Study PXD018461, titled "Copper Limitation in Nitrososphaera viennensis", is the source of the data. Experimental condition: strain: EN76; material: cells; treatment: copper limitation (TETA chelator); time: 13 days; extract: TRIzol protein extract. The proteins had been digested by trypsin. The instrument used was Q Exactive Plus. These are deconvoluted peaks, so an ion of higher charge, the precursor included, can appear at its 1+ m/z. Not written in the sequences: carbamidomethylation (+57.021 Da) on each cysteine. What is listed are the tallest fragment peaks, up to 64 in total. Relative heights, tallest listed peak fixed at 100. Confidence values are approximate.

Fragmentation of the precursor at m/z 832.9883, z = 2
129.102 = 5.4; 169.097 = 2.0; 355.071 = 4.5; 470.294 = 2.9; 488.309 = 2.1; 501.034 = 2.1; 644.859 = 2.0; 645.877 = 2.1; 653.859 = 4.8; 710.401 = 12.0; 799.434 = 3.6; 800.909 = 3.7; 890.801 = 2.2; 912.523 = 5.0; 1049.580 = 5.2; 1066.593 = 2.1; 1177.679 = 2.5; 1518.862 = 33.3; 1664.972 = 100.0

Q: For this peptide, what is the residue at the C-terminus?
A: The residue is lysine (K).

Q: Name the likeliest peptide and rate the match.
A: LDRLATEIHKELVK
Est. probability: 0.99
Runners-up: n/a

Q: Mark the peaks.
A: 129.102 [y1-H2O] | 470.294 [y4-H2O] | 488.309 [y4] | 644.859 [b11-H2O++] | 653.859 [b11++] | 710.401 [b12++] | 799.434 [b7] | 912.523 [b8] | 1049.580 [b9] | 1177.679 [b10] | 1518.862 [b13] | 1664.972 [precursor]

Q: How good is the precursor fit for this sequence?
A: Calculated m/z: 832.9883; error: 0.0 ppm.

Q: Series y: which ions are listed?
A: y4.

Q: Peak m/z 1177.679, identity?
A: The peak at m/z 1177.679 belongs to b10, i.e. the first 10 residues (LDRLATEIHK), charge 1+.

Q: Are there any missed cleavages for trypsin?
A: The number of missed sites is 2: after R3 and K10.